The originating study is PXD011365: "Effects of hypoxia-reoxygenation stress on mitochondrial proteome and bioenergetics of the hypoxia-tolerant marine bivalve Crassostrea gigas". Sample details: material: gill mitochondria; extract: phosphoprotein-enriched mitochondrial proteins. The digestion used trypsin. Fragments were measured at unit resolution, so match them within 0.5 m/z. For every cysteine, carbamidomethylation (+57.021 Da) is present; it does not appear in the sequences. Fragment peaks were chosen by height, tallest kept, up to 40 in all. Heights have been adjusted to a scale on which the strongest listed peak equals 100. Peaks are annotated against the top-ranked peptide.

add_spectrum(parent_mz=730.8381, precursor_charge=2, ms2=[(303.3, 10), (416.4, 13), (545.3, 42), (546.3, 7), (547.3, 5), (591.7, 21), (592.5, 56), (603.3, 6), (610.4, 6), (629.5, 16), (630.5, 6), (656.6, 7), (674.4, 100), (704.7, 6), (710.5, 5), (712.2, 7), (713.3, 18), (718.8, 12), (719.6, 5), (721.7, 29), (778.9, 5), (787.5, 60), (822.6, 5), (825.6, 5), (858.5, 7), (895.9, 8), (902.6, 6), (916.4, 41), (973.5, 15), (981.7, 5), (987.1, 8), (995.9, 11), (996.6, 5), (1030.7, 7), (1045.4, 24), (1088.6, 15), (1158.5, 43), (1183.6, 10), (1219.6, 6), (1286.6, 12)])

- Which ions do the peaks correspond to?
  303.3 (y(2)), 416.4 (y(3)), 545.3 (y(4)), 546.3 (y(4) M+1), 603.3 (b(6)), 610.4 (y(10)^2+), 674.4 (y(5)), 721.7 (prec-18^2+), 787.5 (y(6)), 858.5 (y(7)), 916.4 (b(9)), 973.5 (y(8)), 1045.4 (b(10)), 1088.6 (y(9)), 1158.5 (b(11)), 1219.6 (y(10)), 1286.6 (b(12))

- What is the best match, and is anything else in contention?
  (ac)-AGAMDDALEELQR
Confidence: 0.99
Competing matches: nothing close

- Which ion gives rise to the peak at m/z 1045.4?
  The ion at m/z 1045.4 is b(10), corresponding to the first 10 residues (AGAMDDALEE), charge 1+.

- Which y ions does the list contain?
  y2, y3, y4, y5, y6, y7, y8, y9 and y10.

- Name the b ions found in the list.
  b6, b9, b10, b11 and b12.

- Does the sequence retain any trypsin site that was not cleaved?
  Missed sites: 0.